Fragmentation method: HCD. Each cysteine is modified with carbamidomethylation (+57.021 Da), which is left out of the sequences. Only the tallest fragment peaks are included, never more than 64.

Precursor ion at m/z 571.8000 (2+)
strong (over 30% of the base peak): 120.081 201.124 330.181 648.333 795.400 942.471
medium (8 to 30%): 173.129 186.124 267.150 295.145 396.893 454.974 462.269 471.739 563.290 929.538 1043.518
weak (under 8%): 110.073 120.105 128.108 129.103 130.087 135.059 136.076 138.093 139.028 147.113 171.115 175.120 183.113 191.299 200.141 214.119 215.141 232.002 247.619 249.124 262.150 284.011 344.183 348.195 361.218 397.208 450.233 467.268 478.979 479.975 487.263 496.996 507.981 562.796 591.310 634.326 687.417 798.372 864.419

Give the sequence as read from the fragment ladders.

Neutral precursor mass: 1141.585 Da, from m/z 571.8000 at charge 2+.

The y series goes from the C-terminus, and its starting value is water plus a proton (19.018):
y1 175.120: +156.102 = R
y2 262.150: +87.030 = S
y3 361.218: +99.068 = V
y4 462.269: +101.051 = T
y5 591.310: +129.041 = E
y6 648.333: +57.023 = G
y7 795.400: +147.067 = F
y8 942.471: +147.071 = F
y9 1043.518: +101.047 = T
Step from the last y ion to MH+: 99.07 = V

Reading from the N-terminal end, the b series starts at a proton (1.007):
b2 201.124: +200.117 = possibly L/I + S, or T + V
b3 348.195: +147.071 = F

Peptide: VTFFGETVSR | calculated mass: 1141.577 Da.

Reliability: secure
Explained peaks:
175.120: y1
262.150: y2
361.218: y3
462.269: y4
591.310: y5
648.333: y6
795.400: y7
942.471: y8
471.739: y8(2+)
1043.518: y9
201.124: b2
348.195: b3
183.113: b2-H2O
330.181: b3-H2O
173.129: a2
562.796: precursor-H2O(2+)
563.290: precursor-NH3(2+)
249.124: internal-TF
267.150: internal-FF-CO
295.145: internal-FF
120.081: imm(F)